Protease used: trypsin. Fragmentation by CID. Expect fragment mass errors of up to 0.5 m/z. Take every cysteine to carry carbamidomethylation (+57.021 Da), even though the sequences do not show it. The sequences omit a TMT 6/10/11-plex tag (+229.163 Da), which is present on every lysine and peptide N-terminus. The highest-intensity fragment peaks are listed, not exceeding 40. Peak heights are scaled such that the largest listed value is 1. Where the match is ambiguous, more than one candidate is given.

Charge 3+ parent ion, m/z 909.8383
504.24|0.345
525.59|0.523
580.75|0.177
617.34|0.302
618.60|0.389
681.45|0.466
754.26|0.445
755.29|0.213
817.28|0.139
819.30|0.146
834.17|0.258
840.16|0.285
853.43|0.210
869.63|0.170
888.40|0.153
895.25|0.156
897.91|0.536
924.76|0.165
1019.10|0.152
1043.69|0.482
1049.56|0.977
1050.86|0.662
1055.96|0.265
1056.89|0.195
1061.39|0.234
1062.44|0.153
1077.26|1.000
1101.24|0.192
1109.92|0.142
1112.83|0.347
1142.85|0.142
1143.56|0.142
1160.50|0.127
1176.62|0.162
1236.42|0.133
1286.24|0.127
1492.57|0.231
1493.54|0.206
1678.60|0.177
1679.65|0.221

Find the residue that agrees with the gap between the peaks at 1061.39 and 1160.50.
The separation is 99.11, consistent with valine (V) at residue mass 99.07.

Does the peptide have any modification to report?
Modifications to report: none.

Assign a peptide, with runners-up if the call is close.
LTPYLEDVSGGMWPVVHIQK (prob. 0.99)

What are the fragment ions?
y(2) (504.24), y(7)++ (525.59), b(8)++ (580.75), y(3) (617.34), y(8)++ (618.60), b(11)++ (681.45), y(4) (754.26), y(4) M+1 (755.29), b(5) (817.28), y(13)++ (834.17), b(13)++ (840.16), y(5) (853.43), b(14)++ (888.40), y(7) (1049.56), b(17)++ (1055.96), b(7) (1061.39), b(7) M+1 (1062.44), b(18)++ (1112.83), y(18)++ (1142.85), b(8) (1160.50), b(19)++ (1176.62), b(12) (1492.57), b(12) M+1 (1493.54), b(13) (1678.60), b(13) M+1 (1679.65)

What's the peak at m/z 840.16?
At m/z 840.16 the ion is b(13)++, which denotes the first 13 residues (LTPYLEDVSGGMW), charge 2+.

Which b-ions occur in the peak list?
b5, b7, b8, b11, b12, b13, b14, b17, b18 and b19.